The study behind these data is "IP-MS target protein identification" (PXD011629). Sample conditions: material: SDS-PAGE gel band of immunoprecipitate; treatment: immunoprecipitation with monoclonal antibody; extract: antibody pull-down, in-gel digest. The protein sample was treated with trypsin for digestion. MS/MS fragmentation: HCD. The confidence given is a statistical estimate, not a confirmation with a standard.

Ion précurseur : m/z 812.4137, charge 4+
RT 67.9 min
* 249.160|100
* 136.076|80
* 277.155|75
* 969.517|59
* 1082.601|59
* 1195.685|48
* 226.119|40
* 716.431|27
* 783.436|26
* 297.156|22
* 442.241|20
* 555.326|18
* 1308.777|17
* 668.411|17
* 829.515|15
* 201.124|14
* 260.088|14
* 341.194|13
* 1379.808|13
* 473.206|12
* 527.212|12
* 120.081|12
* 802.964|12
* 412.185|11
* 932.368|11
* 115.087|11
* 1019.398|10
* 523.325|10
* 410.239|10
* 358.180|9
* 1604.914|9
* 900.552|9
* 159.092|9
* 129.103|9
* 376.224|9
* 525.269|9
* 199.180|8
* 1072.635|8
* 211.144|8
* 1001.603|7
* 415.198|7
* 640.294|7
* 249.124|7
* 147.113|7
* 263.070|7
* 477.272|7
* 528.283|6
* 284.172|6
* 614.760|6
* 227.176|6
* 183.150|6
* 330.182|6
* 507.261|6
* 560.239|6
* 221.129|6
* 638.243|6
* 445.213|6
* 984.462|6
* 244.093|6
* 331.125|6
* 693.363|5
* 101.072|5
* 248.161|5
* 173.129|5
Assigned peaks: 147.113 -> y1 +K, 284.172 -> y2 +H, 341.194 -> y3 +G, 442.241 -> y4 +T, 555.326 -> y5 +L, 668.411 -> y6 +I, 783.436 -> y7 +D, 969.517 -> y8 +W, 1082.601 -> y9 +I, 1195.685 -> y10 +I, 1308.777 -> y11 +I, 1379.808 -> y12 +A, 1604.914 -> y14 +PQ, 802.964 -> y14++, 277.155 -> b2 +YL, 376.224 -> b3 +V, 477.272 -> b4 +T, 129.103 -> y1-H2O, 693.363 -> b6-H2O, 249.160 -> a2, 173.129 -> internal VT-CO, 183.150 -> internal PL-CO, 199.180 -> internal II-CO, 201.124 -> internal VT, 211.144 -> internal PL, 221.129 -> internal TF-CO, 226.119 -> internal PQ, 227.176 -> internal II, 244.093 -> internal QD, 249.124 -> internal TF, 263.070 -> internal M[+15.9949]D, 297.156 -> internal PQA, 358.180 -> internal PLM[+15.9949], 410.239 -> internal PQAI, 412.185 -> internal DPQA, 415.198 -> internal IWD, 445.213 -> internal SPLM[+15.9949], 473.206 -> internal PLM[+15.9949]D, 523.325 -> internal PQAII, 528.283 -> internal IIWD, 101.072 -> Q immonium, 120.081 -> F immonium, 136.076 -> Y immonium, 159.092 -> W immonium
Shortlist:
1. YLVTFSPLM[+15.9949]DTQDDPQAIIIWDILTGHK, 0.99
Chemical formula: C149H228N34O45S
Precursor mass error: -1.9 ppm
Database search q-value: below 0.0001
Precursor neutral mass: 3245.626 Da
Order taken from the database: Y1-L2, F5-D14, P15-Q16